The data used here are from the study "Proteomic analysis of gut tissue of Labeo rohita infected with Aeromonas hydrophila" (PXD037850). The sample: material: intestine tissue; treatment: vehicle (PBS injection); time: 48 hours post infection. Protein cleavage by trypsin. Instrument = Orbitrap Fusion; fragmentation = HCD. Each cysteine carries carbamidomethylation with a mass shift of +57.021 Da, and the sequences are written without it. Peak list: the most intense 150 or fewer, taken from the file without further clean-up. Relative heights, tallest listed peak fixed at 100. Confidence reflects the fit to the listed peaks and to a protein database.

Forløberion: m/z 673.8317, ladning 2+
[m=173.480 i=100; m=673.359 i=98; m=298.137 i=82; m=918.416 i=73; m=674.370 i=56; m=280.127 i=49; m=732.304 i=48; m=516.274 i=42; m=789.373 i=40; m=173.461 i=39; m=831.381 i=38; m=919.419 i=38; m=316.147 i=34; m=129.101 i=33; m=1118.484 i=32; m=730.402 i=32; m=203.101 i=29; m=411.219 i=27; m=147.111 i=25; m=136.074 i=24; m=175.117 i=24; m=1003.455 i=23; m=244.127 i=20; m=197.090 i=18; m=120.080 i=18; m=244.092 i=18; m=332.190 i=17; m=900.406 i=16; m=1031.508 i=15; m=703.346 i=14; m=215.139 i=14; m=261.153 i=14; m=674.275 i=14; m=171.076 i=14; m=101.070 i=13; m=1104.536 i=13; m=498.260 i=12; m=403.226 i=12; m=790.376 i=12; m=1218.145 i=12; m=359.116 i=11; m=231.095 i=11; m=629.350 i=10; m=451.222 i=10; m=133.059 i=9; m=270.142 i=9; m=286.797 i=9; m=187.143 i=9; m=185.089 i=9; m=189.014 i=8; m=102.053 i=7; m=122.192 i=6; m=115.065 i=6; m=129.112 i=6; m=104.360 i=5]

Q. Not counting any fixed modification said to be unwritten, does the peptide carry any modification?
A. Yes, this peptide has acetylation on the N-terminus.

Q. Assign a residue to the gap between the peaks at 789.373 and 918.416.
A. The spacing of 129.043 matches glutamate (E), whose residue mass is 129.043.

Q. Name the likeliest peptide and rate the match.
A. [Acetyl]-ATTIESGNAGAANK
Reliability: high
Not ruled out: none

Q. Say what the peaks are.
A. 298.137 (b3-H2O), 918.416 (y10), 789.373 (y9), 919.419 (y10+i), 316.147 (b3), 129.101 (y1-H2O), 411.219 (b4-H2O), 147.111 (y1), 244.127 (y2-NH3), 197.090 (b2-H2O), 332.190 (y3), 900.406 (y10-H2O), 1031.508 (y11), 261.153 (y2), 403.226 (y4), 790.376 (y9+i), 102.053 (imm. E)

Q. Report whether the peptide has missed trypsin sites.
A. No.

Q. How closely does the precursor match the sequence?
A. The expected m/z is 673.8310, making the error +1.1 ppm.

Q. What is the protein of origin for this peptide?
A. Prefoldin subunit 3 (H4Q32_001753, A0ABQ8MJ56), residues 2 to 15 (not unique: other genes encoding it, 1).